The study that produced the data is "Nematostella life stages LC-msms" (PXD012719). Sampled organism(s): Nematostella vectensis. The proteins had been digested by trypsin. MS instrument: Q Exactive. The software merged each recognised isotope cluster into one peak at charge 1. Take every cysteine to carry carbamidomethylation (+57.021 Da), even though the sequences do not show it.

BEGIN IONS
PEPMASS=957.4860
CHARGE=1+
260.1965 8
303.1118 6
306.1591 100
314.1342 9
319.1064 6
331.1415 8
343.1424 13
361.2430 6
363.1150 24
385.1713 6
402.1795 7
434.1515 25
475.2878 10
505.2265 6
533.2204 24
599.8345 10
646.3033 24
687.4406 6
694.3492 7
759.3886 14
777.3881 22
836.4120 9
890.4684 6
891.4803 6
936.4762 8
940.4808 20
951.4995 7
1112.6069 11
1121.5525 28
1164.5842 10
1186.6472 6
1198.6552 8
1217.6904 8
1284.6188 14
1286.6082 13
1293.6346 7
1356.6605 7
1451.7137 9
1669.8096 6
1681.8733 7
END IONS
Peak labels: y2 +MR (306.1591)
Peptide candidates:
1. FILYDMR	0.60
Precursor neutral mass: 956.479 Da